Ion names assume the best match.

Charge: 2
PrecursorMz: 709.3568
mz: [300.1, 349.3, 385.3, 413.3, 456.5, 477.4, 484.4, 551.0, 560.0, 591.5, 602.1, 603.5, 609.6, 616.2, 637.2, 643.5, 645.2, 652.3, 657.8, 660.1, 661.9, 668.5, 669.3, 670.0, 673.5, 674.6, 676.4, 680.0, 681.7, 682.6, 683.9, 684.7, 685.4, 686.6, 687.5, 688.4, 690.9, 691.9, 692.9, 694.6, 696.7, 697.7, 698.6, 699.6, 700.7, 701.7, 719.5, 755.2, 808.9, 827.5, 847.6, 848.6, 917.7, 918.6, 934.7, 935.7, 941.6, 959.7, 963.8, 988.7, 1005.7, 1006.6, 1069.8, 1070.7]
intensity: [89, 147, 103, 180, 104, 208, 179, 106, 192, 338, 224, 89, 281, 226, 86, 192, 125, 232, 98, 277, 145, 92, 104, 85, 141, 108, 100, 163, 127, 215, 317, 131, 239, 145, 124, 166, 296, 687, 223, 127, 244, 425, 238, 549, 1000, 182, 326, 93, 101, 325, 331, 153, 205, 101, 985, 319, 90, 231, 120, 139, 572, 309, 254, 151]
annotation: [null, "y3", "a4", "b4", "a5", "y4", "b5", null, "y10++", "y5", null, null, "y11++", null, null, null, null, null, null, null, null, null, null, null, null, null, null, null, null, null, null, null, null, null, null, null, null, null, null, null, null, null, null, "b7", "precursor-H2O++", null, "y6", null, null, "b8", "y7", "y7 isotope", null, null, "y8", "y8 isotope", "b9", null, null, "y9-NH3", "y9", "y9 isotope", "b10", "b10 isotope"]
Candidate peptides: {"AEVLASQQNQSSR": "high, 99%"}
Modifications: none
Molecular formula: C56H96N20O23
Precursor error: +2.3 ppm
Bond coverage: 9 of 12
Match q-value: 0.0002
Measured neutral mass: 1416.699 Da
Stretches of unproven order: A1-E2, S11-R13

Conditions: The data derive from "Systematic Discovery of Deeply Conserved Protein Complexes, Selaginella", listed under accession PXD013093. The origin of the sample is Selaginella moellendorffii. Experimental condition: run type: fraction series; material: green tissue; extract: native protein extract, size exclusion chromatography; fraction: SEC fraction 06. Peptides were generated by digestion with trypsin. Mass spectrometer used: Orbitrap Fusion Lumos. Fragment masses are of low resolution, good to about 0.5 m/z.